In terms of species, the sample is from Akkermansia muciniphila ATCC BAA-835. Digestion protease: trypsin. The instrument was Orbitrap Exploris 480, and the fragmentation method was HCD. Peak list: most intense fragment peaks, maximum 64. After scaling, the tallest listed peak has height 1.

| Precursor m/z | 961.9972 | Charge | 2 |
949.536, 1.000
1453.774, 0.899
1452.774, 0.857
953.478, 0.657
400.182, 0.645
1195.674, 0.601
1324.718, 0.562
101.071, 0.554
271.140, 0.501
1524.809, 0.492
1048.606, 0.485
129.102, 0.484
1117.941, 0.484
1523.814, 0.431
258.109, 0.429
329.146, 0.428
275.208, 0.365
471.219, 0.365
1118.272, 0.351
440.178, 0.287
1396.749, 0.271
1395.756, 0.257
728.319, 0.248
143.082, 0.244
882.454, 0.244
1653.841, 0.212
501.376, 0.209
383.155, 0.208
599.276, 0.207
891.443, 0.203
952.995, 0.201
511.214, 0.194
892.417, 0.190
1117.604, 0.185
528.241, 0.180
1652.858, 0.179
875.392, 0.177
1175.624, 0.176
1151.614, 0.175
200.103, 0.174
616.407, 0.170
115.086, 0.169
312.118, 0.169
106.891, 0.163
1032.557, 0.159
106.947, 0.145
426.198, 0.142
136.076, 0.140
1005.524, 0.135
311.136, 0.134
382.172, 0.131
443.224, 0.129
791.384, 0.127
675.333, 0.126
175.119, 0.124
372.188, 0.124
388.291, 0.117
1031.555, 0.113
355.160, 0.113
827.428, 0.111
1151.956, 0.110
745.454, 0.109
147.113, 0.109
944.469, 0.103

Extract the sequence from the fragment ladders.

The 2+ precursor ion, m/z 961.9972, has neutral mass 1921.980 Da.

Reading from the C-terminal end, the y series starts at water plus a proton (19.018):
y1 147.113: +128.095 = K
y2 275.208: +128.095 = K
y3 388.291: +113.083 = L/I
y4 501.376: +113.085 = L/I
y5 616.407: +115.031 = D
y6 745.454: +129.047 = E
y8 949.536: +204.082 = tentatively F + G, order unknown
y9 1048.606: +99.070 = V
y10 1195.674: +147.068 = F
y11 1324.718: +129.044 = E
y12 1395.756: +71.038 = A
y13 1452.774: +57.018 = G
y14 1523.814: +71.040 = A
y15 1652.858: +129.044 = E
Beyond the last y ion, up to the whole peptide (MH+): 270.13 = tentatively N + R, order unknown

b ions, from the N-terminus, starting at a proton (1.007):
b2 143.082: +142.075 = possibly A + A
b3 271.140: +128.058 = Q
b4 400.182: +129.042 = E
b5 471.219: +71.037 = A
b6 528.241: +57.022 = G
b7 599.276: +71.035 = A
b8 728.319: +129.043 = E
b9 875.392: +147.073 = F

Sequence with mass gaps: <142.075>QEAGAEFV<204.082>EDLLKK. Each L may be isoleucine.

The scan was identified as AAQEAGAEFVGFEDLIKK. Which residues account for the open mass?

- AA: calculated 142.074, observed 142.075
- GF: calculated 204.090, observed 204.082
Whole peptide: calculated 1921.979 Da, measured 1921.980.

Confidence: 99%
Matched peaks:
101.071	Imm-Q
115.086	a2
129.102	y1-H2O
143.082	b2
147.113	y1
200.103	AQ internal
258.109	QE internal
271.140	b3
275.208	y2
311.136	AQE-H2O internal
329.146	AQE internal
372.188	a4
382.172	b4-H2O
383.155	b4-NH3
388.291	y3
400.182	b4
443.224	a5
471.219	b5
501.376	y4
511.214	b6-NH3
528.241	b6
599.276	b7
616.407	y5
728.319	b8
745.454	y6
875.392	b9
882.454	y16-NH3²⁺
949.536	y8
952.995	parent-H2O²⁺
953.478	parent-NH3²⁺
1048.606	y9
1195.674	y10
1324.718	y11
1395.756	y12
1396.749	y12 M+1
1452.774	y13
1453.774	y13 M+1
1523.814	y14
1524.809	y14 M+1
1652.858	y15